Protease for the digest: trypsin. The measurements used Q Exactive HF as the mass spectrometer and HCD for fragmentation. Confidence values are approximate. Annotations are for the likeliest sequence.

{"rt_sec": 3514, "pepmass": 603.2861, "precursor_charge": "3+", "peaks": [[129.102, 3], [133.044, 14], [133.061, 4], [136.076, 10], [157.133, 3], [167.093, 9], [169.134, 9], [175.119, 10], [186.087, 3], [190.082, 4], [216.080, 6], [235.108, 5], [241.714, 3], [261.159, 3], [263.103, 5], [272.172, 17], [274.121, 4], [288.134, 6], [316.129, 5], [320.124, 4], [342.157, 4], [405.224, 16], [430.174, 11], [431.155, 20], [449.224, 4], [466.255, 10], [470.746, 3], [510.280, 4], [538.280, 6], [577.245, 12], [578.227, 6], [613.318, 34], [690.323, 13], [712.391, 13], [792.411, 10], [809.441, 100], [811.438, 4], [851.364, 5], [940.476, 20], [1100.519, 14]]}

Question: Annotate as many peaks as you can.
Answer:
175.119 y1
272.172 y2
466.255 y3
613.318 y4
712.391 y5
809.441 y6
405.224 y6++
940.476 y7
470.746 y7++
1100.519 y8
186.087 b2
449.224 y3-NH3
792.411 y6-NH3
316.129 b3-NH3
430.174 b4-H2O
431.155 b4-NH3
577.245 b5-H2O
578.227 b5-NH3
690.323 b6-H2O
235.108 int. FD-CO
261.159 int. FL
263.103 int. FD
274.121 int. LC[+57.0215]
320.124 int. GFD
342.157 int. FH[+57.0215]
538.280 int. PVFH[+57.0215]
133.044 Imm-C(cam)

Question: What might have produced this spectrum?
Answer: QGFDFLC[+57.0215]MPVFH[+57.0215]PR (90%)

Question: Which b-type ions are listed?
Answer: b2.